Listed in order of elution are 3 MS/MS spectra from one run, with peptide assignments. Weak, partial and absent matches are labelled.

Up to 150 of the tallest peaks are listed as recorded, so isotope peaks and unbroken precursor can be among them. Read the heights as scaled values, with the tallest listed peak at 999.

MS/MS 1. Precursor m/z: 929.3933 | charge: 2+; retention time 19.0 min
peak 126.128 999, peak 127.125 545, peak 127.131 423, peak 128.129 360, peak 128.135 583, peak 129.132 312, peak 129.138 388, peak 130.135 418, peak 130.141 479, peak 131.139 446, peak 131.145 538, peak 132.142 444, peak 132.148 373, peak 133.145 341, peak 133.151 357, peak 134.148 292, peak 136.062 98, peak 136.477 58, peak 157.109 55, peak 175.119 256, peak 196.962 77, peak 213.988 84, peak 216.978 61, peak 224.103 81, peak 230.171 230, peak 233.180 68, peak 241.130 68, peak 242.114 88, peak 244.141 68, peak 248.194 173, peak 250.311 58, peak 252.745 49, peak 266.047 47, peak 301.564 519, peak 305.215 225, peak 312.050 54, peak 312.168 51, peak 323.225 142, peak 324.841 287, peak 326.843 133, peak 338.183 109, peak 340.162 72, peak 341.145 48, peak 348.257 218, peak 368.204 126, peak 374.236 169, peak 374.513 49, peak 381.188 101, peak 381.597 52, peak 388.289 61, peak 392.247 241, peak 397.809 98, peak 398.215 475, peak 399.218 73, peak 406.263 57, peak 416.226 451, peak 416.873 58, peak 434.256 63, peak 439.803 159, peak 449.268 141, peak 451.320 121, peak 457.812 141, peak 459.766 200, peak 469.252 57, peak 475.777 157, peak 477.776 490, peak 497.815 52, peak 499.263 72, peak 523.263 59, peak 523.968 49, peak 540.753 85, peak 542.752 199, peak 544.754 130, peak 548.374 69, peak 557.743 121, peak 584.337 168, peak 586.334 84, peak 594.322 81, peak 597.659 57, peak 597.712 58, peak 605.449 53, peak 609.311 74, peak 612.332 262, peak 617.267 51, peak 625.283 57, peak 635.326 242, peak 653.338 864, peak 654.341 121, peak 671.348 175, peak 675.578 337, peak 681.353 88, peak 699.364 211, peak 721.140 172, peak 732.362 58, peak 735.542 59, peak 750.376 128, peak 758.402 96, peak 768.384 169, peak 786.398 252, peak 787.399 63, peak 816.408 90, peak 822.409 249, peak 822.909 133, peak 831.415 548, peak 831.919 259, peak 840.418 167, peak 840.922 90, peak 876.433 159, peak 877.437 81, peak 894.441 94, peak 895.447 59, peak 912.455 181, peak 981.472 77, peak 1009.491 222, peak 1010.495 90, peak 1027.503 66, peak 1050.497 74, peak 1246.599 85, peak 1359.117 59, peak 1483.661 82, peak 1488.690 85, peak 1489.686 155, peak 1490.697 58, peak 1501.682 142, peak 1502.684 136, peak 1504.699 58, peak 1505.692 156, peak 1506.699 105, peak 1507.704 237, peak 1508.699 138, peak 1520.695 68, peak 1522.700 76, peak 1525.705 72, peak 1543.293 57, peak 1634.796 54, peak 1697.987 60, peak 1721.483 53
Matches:
* [TMTpro]-SGYSSPGS[Phospho]PGT[Phospho]PGSR (tentative)
* [TMTpro]-SGYSSPGS[Phospho]PGTPGS[Phospho]R (doubtful)
* [TMTpro]-SGYSS[Phospho]PGSPGT[Phospho]PGSR (doubtful)
Same sequence; the site is what is uncertain.
Peaks accounted for for the leading candidate: 126.128 tag reporter | 127.125 tag reporter | 127.131 tag reporter | 128.129 tag reporter | 128.135 tag reporter | 129.132 tag reporter | 129.138 tag reporter | 130.135 tag reporter | 130.141 tag reporter | 131.139 tag reporter | 131.145 tag reporter | 132.142 tag reporter | 132.148 tag reporter | 133.145 tag reporter | 133.151 tag reporter | 134.148 tag reporter | 157.109 y1-H2O | 175.119 y1 | 224.103 int(SPG-H2O) | 242.114 int(SPG) | 244.141 y2-H2O | 305.215 whole tag | 392.247 b1 | 398.215 y4-H2O | 399.218 y4-H2O 13C | 416.226 y4 | 449.268 b2 | 499.263 y5-H3PO4 | 584.337 a3 | 594.322 b3-H2O | 612.332 b3 | 653.338 y7-H3PO4 | 654.341 y7-H3PO4 13C | 681.353 b4-H2O | 699.364 b4 | 758.402 a5 | 768.384 b5-H2O | 786.398 b5 | 787.399 b5 13C | 1009.491 b8-H3PO4 | 1010.495 b8-H3PO4 13C

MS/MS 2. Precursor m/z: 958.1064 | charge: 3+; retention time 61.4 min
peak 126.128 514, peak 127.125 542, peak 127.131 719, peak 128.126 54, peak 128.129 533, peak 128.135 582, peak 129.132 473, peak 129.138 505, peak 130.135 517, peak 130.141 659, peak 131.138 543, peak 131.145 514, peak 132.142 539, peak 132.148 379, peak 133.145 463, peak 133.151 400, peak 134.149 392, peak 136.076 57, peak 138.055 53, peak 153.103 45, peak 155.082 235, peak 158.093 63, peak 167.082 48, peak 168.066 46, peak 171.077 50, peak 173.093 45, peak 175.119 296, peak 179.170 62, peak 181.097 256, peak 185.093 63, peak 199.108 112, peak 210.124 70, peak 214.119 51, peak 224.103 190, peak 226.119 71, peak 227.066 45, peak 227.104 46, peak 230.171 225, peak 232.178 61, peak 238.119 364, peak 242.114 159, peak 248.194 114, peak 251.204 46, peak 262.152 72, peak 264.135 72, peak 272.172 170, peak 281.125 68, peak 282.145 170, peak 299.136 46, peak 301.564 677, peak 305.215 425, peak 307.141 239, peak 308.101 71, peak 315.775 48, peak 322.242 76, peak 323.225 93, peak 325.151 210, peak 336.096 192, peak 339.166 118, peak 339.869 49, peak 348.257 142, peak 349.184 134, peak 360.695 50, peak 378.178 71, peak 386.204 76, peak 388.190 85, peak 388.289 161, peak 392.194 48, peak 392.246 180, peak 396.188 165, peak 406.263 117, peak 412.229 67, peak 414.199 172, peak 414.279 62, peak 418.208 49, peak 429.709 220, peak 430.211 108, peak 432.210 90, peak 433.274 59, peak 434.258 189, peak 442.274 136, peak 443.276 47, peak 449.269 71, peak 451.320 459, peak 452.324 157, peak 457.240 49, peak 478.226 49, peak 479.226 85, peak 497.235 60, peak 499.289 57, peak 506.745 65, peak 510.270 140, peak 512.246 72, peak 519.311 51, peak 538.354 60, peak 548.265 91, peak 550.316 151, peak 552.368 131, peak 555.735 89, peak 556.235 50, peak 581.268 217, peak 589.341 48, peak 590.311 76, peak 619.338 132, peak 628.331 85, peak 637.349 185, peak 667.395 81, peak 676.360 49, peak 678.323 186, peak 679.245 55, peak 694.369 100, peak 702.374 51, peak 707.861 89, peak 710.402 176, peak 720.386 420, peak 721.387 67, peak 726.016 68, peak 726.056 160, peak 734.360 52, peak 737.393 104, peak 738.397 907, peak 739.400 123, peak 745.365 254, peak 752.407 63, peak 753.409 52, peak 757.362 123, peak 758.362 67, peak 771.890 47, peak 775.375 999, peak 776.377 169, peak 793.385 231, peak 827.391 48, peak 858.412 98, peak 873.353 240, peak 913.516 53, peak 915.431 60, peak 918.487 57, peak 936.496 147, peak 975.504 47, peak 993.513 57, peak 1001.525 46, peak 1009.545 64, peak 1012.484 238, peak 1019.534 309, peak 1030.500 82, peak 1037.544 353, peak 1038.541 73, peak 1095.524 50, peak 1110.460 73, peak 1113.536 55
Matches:
* [TMTpro]-SGTSTPTTPGSTAITPGT[Phospho]PPS[Phospho]YSSR (tentative)
* [TMTpro]-SGTSTPTTPGSTAIT[Phospho]PGTPPS[Phospho]YSSR (tentative)
Same sequence; the site is what is uncertain.
Peaks accounted for for the leading candidate: 126.128 tag reporter | 127.125 tag reporter | 127.131 tag reporter | 128.126 tag reporter | 128.129 tag reporter | 128.135 tag reporter | 129.132 tag reporter | 129.138 tag reporter | 130.135 tag reporter | 130.141 tag reporter | 131.138 tag reporter | 131.145 tag reporter | 132.142 tag reporter | 132.148 tag reporter | 133.145 tag reporter | 133.151 tag reporter | 134.149 tag reporter | 136.076 Imm-Y | 158.093 y1-NH3 | 175.119 y1 | 224.103 int(PGS-H2O) | 242.114 int(PGS) | 262.152 y2 | 305.215 whole tag | 336.096 int(PGT[Phospho]) | 349.184 y3 | 388.190 y7-H3PO4 2+ | 392.246 b1 | 414.199 int(PGSTA) | 449.269 b2 | 512.246 y4 | 550.316 b3 | 555.735 y10-H3PO4 2+ | 556.235 y10-H3PO4 2+ 13C | 581.268 y5-H3PO4 | 619.338 b4-H2O | 637.349 b4 | 678.323 y6-H3PO4 | 679.245 y5 | 710.402 a5 | 720.386 b5-H2O | 721.387 b5-H2O 13C | 738.397 b5 | 739.400 b5 13C | 775.375 y7-H3PO4 | 776.377 y7-H3PO4 13C | 873.353 y7 | 918.487 b7-H2O | 936.496 b7 | 1009.545 a8 | 1019.534 b8-H2O | 1037.544 b8 | 1038.541 b8 13C | 1110.460 y10-H3PO4

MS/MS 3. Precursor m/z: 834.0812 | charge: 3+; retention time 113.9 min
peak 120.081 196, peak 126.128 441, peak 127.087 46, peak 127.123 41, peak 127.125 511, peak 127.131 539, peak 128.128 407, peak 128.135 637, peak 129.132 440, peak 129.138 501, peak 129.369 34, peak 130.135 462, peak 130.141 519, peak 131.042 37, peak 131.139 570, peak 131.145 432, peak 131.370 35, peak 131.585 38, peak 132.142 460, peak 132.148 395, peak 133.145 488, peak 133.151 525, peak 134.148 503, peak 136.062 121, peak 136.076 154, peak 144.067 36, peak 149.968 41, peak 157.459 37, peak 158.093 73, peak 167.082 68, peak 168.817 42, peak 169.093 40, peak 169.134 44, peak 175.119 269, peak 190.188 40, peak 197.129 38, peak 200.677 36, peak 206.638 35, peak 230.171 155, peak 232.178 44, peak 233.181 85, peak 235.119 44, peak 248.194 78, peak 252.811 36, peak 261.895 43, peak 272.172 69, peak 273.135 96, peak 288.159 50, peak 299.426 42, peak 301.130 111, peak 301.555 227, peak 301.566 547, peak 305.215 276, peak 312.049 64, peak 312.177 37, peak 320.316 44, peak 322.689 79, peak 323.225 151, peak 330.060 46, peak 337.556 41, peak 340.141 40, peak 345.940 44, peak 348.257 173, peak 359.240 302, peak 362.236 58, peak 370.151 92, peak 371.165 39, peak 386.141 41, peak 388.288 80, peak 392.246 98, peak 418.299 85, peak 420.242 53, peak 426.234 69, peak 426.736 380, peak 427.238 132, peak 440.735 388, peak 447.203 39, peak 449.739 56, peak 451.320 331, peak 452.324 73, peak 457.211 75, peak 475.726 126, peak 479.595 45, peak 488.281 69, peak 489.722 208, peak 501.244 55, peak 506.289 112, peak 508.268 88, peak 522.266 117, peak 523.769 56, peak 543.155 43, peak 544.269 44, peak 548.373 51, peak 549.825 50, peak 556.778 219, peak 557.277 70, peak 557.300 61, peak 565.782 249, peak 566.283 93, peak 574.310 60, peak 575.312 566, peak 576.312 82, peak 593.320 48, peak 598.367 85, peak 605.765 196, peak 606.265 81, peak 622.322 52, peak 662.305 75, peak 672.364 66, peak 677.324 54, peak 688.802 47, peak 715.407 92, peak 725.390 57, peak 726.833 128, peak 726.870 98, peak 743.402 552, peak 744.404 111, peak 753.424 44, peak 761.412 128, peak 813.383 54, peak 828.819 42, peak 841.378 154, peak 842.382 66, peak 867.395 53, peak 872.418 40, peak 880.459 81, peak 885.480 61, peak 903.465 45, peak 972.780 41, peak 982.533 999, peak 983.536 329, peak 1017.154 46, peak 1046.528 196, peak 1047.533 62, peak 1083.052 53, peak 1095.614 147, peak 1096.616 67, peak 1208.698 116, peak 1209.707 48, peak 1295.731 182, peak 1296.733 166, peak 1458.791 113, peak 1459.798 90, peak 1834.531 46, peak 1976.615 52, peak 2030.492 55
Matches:
* [TMTpro]-SNS[Phospho]PAHYSLLPSLQM[Oxidation]DALR (confident)
Chemical formula: C99[13C]7H172N27[15N]2O36PS
Calculated mass: 2499.2154 Da
Explained intensity: 69%
Peaks accounted for: 126.128 tag reporter | 127.123 tag reporter | 127.125 tag reporter | 127.131 tag reporter | 128.128 tag reporter | 128.135 tag reporter | 129.132 tag reporter | 129.138 tag reporter | 130.135 tag reporter | 130.141 tag reporter | 131.139 tag reporter | 131.145 tag reporter | 132.142 tag reporter | 132.148 tag reporter | 133.145 tag reporter | 133.151 tag reporter | 134.148 tag reporter | 136.076 Imm-Y | 158.093 y1-NH3 | 175.119 y1 | 305.215 whole tag | 359.240 y3 | 392.246 b1 | 426.234 int(PSLQ) | 440.735 b6-H3PO4 2+ | 488.281 b2-H2O | 489.722 b6 2+ | 501.244 int(HYSL) | 506.289 b2 | 522.266 b7-H3PO4 2+ | 523.769 y9 2+ | 557.300 y5-CH4SO | 565.782 b8-H3PO4 2+ | 566.283 b8-H3PO4 2+ 13C | 575.312 b3-H3PO4 | 576.312 b3-H3PO4 13C | 605.765 b8-H2O 2+ | 606.265 b8-H2O 2+ 13C | 622.322 b9-H3PO4 2+ | 662.305 b9-H2O 2+ | 672.364 b4-H3PO4 | 743.402 b5-H3PO4 | 744.404 b5-H3PO4 13C | 813.383 a5 | 841.378 b5 | 842.382 b5 13C | 880.459 b6-H3PO4 | 885.480 y8-CH4SO | 982.533 y9-CH4SO | 983.536 y9-CH4SO 13C | 1046.528 y9 | 1047.533 y9 13C | 1095.614 y10-CH4SO | 1096.616 y10-CH4SO 13C | 1208.698 y11-CH4SO | 1209.707 y11-CH4SO 13C | 1295.731 y12-CH4SO | 1296.733 y12-CH4SO 13C | 1458.791 y13-CH4SO | 1459.798 y13-CH4SO 13C

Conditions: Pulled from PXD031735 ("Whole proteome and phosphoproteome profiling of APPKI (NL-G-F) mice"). The sample under study is from Mus musculus. Brain proteome and phosphoproteome of APP knock-in (NL-G-F) mice were profiled with TMT labelling and compared with wild type controls to understand molecular changes in amyloid pathology. Sample conditions: material: brain. Cleavage enzyme: trypsin. MS instrument: Q Exactive HF | fragmentation: HCD.